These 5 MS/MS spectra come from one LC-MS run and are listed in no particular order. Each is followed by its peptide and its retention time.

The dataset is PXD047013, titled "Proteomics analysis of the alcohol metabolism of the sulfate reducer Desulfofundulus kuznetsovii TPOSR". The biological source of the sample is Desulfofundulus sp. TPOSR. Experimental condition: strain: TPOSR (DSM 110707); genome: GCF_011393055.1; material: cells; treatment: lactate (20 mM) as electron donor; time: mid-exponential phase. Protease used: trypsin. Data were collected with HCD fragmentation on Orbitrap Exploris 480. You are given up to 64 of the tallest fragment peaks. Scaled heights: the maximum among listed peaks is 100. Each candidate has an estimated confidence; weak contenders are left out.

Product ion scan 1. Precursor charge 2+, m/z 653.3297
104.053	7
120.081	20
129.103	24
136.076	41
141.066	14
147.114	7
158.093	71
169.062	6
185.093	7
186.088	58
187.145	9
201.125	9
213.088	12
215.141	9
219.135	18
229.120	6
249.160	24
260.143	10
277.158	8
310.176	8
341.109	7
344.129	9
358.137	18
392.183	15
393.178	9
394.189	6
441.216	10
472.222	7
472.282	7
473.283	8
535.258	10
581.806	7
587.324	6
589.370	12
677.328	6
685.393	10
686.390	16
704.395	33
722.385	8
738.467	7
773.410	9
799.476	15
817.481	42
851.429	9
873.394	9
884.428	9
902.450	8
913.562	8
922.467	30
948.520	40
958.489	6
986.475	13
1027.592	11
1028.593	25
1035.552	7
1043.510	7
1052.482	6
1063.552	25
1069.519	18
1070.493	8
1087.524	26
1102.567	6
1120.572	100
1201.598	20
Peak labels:
- imm M, 104.053
- a2, 158.093
- b2-NH3, 169.062
- b2, 186.088
- internal LT-CO, 187.145
- y2-H2O, 201.125
- internal LT, 215.141
- y2, 219.135
- internal ID, 229.120
- b4-NH3, 341.109
- b4, 358.137
- b10-H2O(2+), 535.258
- y5, 589.370
- y6-H2O, 686.390
- y6, 704.395
- y7-H2O, 799.476
- y7, 817.481
- b8, 873.394
- y8, 948.520
- b9, 986.475
- y9, 1063.552
- b10-H2O, 1069.519
- b10-NH3, 1070.493
- b10, 1087.524
- y10-H2O, 1102.567
- y10, 1120.572
Matches:
#1 NAGDMIDRLTLS | very strong
RT: 32.8 min

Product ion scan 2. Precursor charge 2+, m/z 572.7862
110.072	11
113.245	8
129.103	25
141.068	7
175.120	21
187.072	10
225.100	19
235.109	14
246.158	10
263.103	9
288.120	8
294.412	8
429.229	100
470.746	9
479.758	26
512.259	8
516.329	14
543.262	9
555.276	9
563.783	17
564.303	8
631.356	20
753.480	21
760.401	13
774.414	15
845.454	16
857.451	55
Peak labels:
- y1, 175.120
- b2, 187.072
- y2, 246.158
- b3, 288.120
- y8(2+), 429.229
- y9-H2O(2+), 470.746
- y9(2+), 479.758
- y5, 516.329
- parent-H2O(2+), 563.783
- y6, 631.356
- y7, 760.401
- y8, 857.451
Matches:
#1 ADTPEDAAKAR | very strong
RT: 9.0 min

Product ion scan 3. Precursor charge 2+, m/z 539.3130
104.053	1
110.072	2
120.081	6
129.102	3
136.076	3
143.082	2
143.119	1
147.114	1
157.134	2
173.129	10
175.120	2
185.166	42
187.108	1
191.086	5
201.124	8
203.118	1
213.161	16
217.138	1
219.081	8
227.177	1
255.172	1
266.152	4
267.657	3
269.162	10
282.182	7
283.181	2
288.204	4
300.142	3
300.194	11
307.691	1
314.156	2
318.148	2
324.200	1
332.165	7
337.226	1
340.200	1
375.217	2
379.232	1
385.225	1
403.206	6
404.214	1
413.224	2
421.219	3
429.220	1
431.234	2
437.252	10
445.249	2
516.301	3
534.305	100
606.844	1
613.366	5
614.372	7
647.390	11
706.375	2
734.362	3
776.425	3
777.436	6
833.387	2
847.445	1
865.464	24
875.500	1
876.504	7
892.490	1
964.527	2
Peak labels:
- imm M, 104.053
- imm H, 110.072
- a2, 185.166
- internal VS, 187.108
- internal SM-CO, 191.086
- b2, 213.161
- internal SM, 219.081
- internal PPA, 266.152
- y5(2+), 267.657
- y2, 269.162
- b3-H2O, 282.182
- b3, 300.194
- internal SML-H2O, 314.156
- internal VSM, 318.148
- y6(2+), 324.200
- internal SML, 332.165
- y3, 340.200
- b4-H2O, 413.224
- internal SMLP, 429.220
- b4, 431.234
- y4, 437.252
- y5, 534.305
- y6, 647.390
- y8, 865.464
- y9, 964.527
Matches:
#1 LVSMLPPAHL | very strong
RT: 31.8 min

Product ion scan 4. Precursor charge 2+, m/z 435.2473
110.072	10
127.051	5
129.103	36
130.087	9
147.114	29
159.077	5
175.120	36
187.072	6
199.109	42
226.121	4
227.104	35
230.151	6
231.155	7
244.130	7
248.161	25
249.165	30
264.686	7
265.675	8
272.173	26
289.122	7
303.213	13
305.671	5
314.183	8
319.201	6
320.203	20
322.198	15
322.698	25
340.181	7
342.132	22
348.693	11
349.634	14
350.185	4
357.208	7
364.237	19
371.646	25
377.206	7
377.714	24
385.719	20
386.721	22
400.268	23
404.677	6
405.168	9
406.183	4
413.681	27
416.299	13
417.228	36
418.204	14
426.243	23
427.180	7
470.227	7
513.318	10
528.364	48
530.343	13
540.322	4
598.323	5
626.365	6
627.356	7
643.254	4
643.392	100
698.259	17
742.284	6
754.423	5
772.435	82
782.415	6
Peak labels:
- y1, 175.120
- a2, 199.109
- b2, 227.104
- internal DK, 244.130
- y4(2+), 264.686
- y2, 272.173
- y5(2+), 322.198
- b3, 342.132
- y6-H2O(2+), 377.714
- y6(2+), 386.721
- y3, 400.268
- parent-H2O(2+), 426.243
- b4, 470.227
- y4, 528.364
- b5, 598.323
- y5-NH3, 626.365
- y5, 643.392
- y6-H2O, 754.423
- y6, 772.435
Matches:
#1 PEDKKPR | very strong
RT: 7.2 min

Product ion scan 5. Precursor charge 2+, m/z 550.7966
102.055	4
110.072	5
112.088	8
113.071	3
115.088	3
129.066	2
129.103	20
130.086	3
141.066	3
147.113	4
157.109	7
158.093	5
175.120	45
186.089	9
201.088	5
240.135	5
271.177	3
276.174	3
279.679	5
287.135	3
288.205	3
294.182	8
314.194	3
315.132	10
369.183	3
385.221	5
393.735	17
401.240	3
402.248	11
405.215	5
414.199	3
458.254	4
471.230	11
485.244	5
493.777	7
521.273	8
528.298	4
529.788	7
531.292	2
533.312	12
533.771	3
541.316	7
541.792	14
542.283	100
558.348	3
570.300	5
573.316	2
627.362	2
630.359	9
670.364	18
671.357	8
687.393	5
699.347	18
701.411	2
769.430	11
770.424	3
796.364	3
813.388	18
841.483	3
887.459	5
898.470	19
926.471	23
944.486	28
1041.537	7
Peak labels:
- imm E, 102.055
- imm R-NH3, 112.088
- internal GA, 129.066
- y1-H2O, 157.109
- y1-NH3, 158.093
- y1, 175.120
- internal GGA, 186.089
- internal AE, 201.088
- y2-NH3, 271.177
- y2, 288.205
- internal GGAE, 315.132
- y3-NH3, 385.221
- y3, 402.248
- b5, 471.230
- y4, 531.292
- parent-H2O(2+), 541.792
- parent-NH3(2+), 542.283
- b6, 570.300
- y5, 630.359
- b7, 699.347
- b8-NH3, 796.364
- b8, 813.388
- y8, 887.459
- b9, 926.471
- y9, 944.486
Matches:
#1 RGGAEVENLR | very strong
RT: 11.0 min